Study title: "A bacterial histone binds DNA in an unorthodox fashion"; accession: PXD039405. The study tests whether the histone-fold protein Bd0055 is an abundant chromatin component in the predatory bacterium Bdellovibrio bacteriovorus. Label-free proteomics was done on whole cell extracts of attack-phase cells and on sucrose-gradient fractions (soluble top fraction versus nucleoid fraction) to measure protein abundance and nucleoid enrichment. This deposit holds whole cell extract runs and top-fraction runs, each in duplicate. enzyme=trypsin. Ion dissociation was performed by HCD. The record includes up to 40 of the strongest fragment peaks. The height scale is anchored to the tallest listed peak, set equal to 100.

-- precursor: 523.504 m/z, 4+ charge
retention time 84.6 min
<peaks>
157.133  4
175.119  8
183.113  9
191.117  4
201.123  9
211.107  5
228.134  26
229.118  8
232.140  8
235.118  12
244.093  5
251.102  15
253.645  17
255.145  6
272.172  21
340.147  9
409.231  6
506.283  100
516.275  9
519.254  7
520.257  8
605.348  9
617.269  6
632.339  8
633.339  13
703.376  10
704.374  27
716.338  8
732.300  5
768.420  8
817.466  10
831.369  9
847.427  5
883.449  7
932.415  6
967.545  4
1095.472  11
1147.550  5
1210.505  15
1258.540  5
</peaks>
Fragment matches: 175.119 (y1) | 272.172 (y2) | 409.231 (y3) | 506.283 (y4) | 253.645 (y4²⁺) | 605.348 (y5) | 768.420 (y6) | 883.449 (y7) | 1147.550 (y9) | 519.254 (y13³⁺) | 229.118 (b2) | 255.145 (y2-NH3) | 211.107 (b2-H2O) | 201.123 (a2) | 235.118 (int PH) | 251.102 (int YS)
Leading candidate: IDYSGTHAVYTDYVPHPR
P(correct): 99%
Modifications: none; Intensity explained: 52%; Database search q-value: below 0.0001; Protein: Uncharacterized protein (B9G79_11535, A0A1Z3N9L0); Organism: Bdellovibrio bacteriovorus